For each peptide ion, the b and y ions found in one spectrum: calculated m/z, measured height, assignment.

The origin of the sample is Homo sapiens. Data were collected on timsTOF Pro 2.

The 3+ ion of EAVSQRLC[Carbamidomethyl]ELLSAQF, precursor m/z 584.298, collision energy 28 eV
BEGIN PEAKS
[1457.742,34] = b(13)
[1299.673,26] = b(11)
[1186.589,36] = b(10)
[1073.504,42] = b(9)
[944.462,43] = b(8)
[784.431,97] = b(7)
[775.903,100] = y(13) 2+
[671.347,51] = b(6)
[650.340,14] = b(11) 2+
[593.798,68] = b(10) 2+
[565.298,90] = y(5)
[537.256,95] = b(9) 2+
[472.735,72] = b(8) 2+
END PEAKS

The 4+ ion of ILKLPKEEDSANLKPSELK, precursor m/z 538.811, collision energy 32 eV
BEGIN PEAKS
[1579.905,19] = b(14)
[1459.728,20] = y(13)
[1338.726,35] = b(12)
[1330.685,22] = y(12)
[1201.642,19] = y(11)
[1086.615,33] = y(10)
[1066.614,69] = b(9)
[999.583,11] = y(9)
[963.531,49] = y(17) 2+
[951.587,13] = b(8)
[928.546,25] = y(8)
[899.483,41] = y(16) 2+
[842.941,100] = y(15) 2+
[814.503,57] = y(7)
[794.415,27] = y(14) 2+
[730.367,44] = y(13) 2+
[701.419,24] = y(6)
[669.867,70] = b(12) 2+
[665.846,45] = y(12) 2+
[601.325,85] = y(11) 2+
[573.324,87] = y(5)
[543.811,27] = y(10) 2+
[533.811,36] = b(9) 2+
[500.295,48] = y(9) 2+
[476.271,38] = y(4)
[389.239,42] = y(3)
[355.270,46] = b(3)
[260.197,37] = y(2)
END PEAKS

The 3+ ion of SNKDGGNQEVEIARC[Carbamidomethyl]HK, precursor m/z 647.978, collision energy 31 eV
BEGIN PEAKS
[1269.637,4] = y(10)
[1141.578,39] = y(9)
[1012.536,24] = y(8)
[913.467,23] = y(7)
[870.926,43] = y(15) 2+
[806.878,100] = y(14) 2+
[749.866,40] = b(14) 2+
[749.365,34] = y(13) 2+
[720.854,26] = y(12) 2+
[330.177,43] = b(3)
END PEAKS

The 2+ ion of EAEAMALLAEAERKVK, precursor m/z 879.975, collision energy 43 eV
BEGIN PEAKS
[1513.768,74] = b(14)
[1385.673,58] = b(13)
[1229.572,34] = b(12)
[1227.742,48] = y(11)
[1156.705,32] = y(10)
[1043.621,43] = y(9)
[930.537,50] = y(8)
[900.450,45] = b(9)
[859.500,63] = y(7)
[716.328,75] = b(7)
[603.244,80] = b(6)
[401.167,100] = b(4)
END PEAKS

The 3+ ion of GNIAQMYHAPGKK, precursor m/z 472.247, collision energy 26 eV
BEGIN PEAKS
[931.482,28] = y(8)
[800.441,25] = y(7)
[637.378,44] = y(6)
[622.334,61] = y(11) 2+
[565.792,78] = y(10) 2+
[530.274,100] = y(9) 2+
[500.319,21] = y(5)
[466.245,55] = y(8) 2+
[429.282,52] = y(4)
[400.724,47] = y(7) 2+
[319.193,66] = y(6) 2+
[285.156,21] = b(3)
[250.663,77] = y(5) 2+
END PEAKS

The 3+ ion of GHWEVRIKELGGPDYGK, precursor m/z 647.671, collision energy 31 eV
BEGIN PEAKS
[1248.685,45] = b(10)
[935.447,26] = y(9)
[878.463,25] = b(7)
[873.962,100] = y(15) 2+
[869.439,23] = b(15) 2+
[806.404,65] = y(8)
[787.907,42] = b(14) 2+
[780.923,83] = y(14) 2+
[765.379,50] = b(6)
[730.394,60] = b(13) 2+
[716.401,36] = y(13) 2+
[693.320,44] = y(7)
[681.867,74] = b(12) 2+
[666.867,74] = y(12) 2+
[636.299,32] = y(6)
[624.846,51] = b(10) 2+
[609.278,14] = b(5)
[568.304,95] = b(9) 2+
[532.275,63] = y(10) 2+
[510.210,79] = b(4)
[503.783,62] = b(8) 2+
[439.735,56] = b(7) 2+
[381.167,54] = b(3)
[367.198,48] = y(3)
[195.088,36] = b(2)
END PEAKS

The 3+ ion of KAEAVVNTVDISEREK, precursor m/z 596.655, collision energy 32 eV
BEGIN PEAKS
[1289.670,2] = y(11)
[1190.601,10] = y(10)
[1140.626,3] = b(11)
[1076.558,21] = y(9)
[1027.542,25] = b(10)
[975.511,16] = y(8)
[912.515,20] = b(9)
[876.442,36] = y(7)
[830.431,28] = y(15) 2+
[821.426,19] = b(15) 2+
[813.446,48] = b(8)
[794.912,14] = y(14) 2+
[761.415,39] = y(6)
[756.904,39] = b(14) 2+
[730.391,22] = y(13) 2+
[712.399,50] = b(7)
[694.873,29] = y(12) 2+
[648.331,100] = y(5)
[645.338,31] = y(11) 2+
[614.333,6] = b(12) 2+
[598.356,50] = b(6)
[595.804,29] = y(10) 2+
[561.299,22] = y(4)
[538.783,24] = y(9) 2+
[499.287,38] = b(5)
[438.725,33] = y(7) 2+
[432.257,27] = y(3)
[407.227,30] = b(8) 2+
[400.219,22] = b(4)
[381.211,31] = y(6) 2+
[356.703,28] = b(7) 2+
[324.669,34] = y(5) 2+
[276.155,12] = y(2)
END PEAKS

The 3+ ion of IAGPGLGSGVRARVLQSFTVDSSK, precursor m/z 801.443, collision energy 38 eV
BEGIN PEAKS
[1210.631,37] = y(11)
[1145.119,32] = y(23) 2+
[1128.608,84] = b(23) 2+
[1109.601,63] = y(22) 2+
[1085.092,69] = b(22) 2+
[1081.090,56] = y(21) 2+
[1041.576,86] = b(21) 2+
[984.063,46] = b(20) 2+
[947.511,88] = y(18) 2+
[934.529,73] = b(19) 2+
[810.471,86] = b(17) 2+
[809.452,23] = b(10)
[766.955,78] = b(16) 2+
[653.362,43] = b(8)
[596.849,52] = b(13) 2+
[566.330,63] = b(7)
[509.308,68] = b(6)
[321.177,100] = y(3)
END PEAKS

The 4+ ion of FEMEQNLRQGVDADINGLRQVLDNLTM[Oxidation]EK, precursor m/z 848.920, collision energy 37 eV
BEGIN PEAKS
[1233.568,32] = b(10)
[1207.598,40] = b(21) 2+
[1109.063,72] = y(20) 2+
[1080.552,30] = y(19) 2+
[1031.018,85] = y(18) 2+
[979.477,46] = y(8)
[973.504,61] = y(17) 2+
[937.986,61] = y(16) 2+
[892.387,47] = b(7)
[880.472,58] = y(15) 2+
[866.392,62] = y(7)
[823.930,88] = y(14) 2+
[817.367,52] = b(14) 2+
[779.303,28] = b(6)
[766.909,83] = y(13) 2+
[759.854,26] = b(13) 2+
[751.365,45] = y(6)
[738.398,48] = y(12) 2+
[724.335,66] = b(12) 2+
[666.822,81] = b(11) 2+
[665.260,48] = b(5)
[617.288,88] = b(10) 2+
[588.777,65] = b(9) 2+
[537.201,61] = b(4)
[524.748,100] = b(8) 2+
[524.238,59] = y(4)
[408.159,74] = b(3)
[277.118,90] = b(2)
[276.155,63] = y(2)
END PEAKS